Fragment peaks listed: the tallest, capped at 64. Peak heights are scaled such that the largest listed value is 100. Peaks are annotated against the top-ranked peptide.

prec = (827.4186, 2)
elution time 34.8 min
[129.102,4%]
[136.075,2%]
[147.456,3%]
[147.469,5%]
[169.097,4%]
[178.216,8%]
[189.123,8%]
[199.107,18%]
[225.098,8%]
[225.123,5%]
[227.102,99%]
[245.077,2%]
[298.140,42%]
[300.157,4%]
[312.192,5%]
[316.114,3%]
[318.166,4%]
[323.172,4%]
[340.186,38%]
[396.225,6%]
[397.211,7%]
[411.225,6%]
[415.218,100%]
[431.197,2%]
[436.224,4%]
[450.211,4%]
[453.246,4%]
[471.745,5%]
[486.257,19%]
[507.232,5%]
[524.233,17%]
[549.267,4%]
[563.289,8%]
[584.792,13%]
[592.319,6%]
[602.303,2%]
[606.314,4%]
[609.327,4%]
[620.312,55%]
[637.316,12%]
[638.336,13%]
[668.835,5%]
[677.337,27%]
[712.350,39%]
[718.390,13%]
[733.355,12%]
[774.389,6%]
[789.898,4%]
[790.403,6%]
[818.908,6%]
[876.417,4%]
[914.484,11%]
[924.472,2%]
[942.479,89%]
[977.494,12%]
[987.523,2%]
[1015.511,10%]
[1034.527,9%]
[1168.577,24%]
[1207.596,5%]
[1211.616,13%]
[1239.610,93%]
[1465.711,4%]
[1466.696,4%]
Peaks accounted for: 189.123 = y2 +LG, 318.166 = y3 +E, 415.218 = y4 +P, 486.257 = y5 +A, 712.350 = y7 +PE, 977.494 = y10 +PPA, 225.098 = b2 +SH, 450.211 = b4 +PQ, 507.232 = b5 +G, 620.312 = b6 +L, 677.337 = b7 +G, 774.389 = b8 +P, 436.224 = b9^2 +P, 942.479 = b10 +A, 471.745 = b10^2, 1168.577 = b12 +PE, 584.792 = b12^2, 1239.610 = b13 +A, 668.835 = b14^2 +P, 1465.711 = b15 +E, 733.355 = b15^2, 789.898 = b16^2 +L, 300.157 = y3-18, 397.211 = y4-18, 602.303 = b6-18, 924.472 = b10-18, 592.319 = a6, 914.484 = a10, 1211.616 = a13, 818.908 = precursor-17^2, 169.097 = internal-PA, 199.107 = internal-PE-28, 227.102 = internal-PE, 298.140 = internal-APE, 323.172 = internal-GPPA, 340.186 = internal-PEL, 396.225 = internal-PQGL, 411.225 = internal-APEL, 453.246 = internal-PQGLG, 524.233 = internal-PEAPE, 563.289 = internal-PPAPEA, 637.316 = internal-PEAPEL, 790.403 = b16^2+i, 1466.696 = b15+i
Putative peptide: SHPQGLGPPAPEAPELG
ID confidence: 0.99
Elemental formula: C73H112N20O24
Precursor mass error: +4.1 ppm
Explained intensity: 89%
Bond coverage: 13 of 16
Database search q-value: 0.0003
Peptide ends: one end was not made by the enzyme
Residues whose order the peaks leave open: S1-H2, P3-Q4, P11-E12

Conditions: Experimental condition: run type: standard; material: synthetic tryptic peptide pool. How were the spectra acquired? On Orbitrap Fusion ETD, using HCD. The sample consists of synthetic peptides.